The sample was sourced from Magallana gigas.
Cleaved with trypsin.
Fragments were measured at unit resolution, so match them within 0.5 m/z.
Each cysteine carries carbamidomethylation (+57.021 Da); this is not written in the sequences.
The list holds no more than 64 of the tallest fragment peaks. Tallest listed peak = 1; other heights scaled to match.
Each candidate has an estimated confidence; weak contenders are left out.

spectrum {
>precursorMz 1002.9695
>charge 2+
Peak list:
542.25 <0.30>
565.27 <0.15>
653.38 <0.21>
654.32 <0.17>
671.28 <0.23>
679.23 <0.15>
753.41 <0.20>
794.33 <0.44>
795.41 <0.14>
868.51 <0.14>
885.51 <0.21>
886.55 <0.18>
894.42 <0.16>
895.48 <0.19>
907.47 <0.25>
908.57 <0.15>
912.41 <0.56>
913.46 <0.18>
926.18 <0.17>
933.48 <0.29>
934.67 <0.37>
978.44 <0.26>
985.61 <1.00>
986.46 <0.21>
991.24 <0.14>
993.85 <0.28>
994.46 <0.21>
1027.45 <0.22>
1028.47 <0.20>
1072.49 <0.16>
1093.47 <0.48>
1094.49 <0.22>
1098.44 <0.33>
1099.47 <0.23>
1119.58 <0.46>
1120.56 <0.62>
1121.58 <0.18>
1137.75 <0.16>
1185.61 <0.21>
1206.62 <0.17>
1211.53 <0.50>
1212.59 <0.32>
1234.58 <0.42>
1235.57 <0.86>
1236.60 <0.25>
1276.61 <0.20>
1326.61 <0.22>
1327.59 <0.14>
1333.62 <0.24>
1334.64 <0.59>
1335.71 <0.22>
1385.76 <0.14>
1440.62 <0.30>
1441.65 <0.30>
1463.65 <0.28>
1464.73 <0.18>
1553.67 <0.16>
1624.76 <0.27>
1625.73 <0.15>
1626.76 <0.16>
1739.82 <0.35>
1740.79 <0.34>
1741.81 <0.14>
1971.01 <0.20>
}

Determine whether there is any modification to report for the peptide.
No reportable modification.

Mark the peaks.
- y4, 542.25
- b5, 565.27
- y5-H2O, 653.38
- y5, 671.28
- b6, 679.23
- b7, 794.33
- b7 13C, 795.41
- y7-H2O, 894.42
- y7-NH3, 895.48
- b8, 907.47
- b8 13C, 908.57
- y7, 912.41
- y7 13C, 913.46
- y16²⁺, 934.67
- b9, 978.44
- precursor-H2O²⁺, 993.85
- y8, 1027.45
- b10, 1093.47
- b10 13C, 1094.49
- y9, 1098.44
- y9 13C, 1099.47
- y10, 1211.53
- y10 13C, 1212.59
- y11, 1326.61
- y11 13C, 1327.59
- b12, 1334.64
- b12 13C, 1335.71
- y12, 1440.62
- y12 13C, 1441.65
- b13, 1463.65
- b13 13C, 1464.73
- y13, 1553.67
- y14, 1624.76
- y14 13C, 1625.73
- b14, 1626.76
- y15, 1739.82
- y15 13C, 1740.79

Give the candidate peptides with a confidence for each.
HQDALNDLADQLEYMTK
Conf.: secure

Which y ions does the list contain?
y4, y5, y7, y8, y9, y10, y11, y12, y13, y14, y15 and y16.

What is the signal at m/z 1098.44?
That's y9 at m/z 1098.44, in other words the last 9 residues (ADQLEYMTK), charge 1+.

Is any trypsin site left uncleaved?
None.

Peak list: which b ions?
b5, b6, b7, b8, b9, b10, b12, b13 and b14.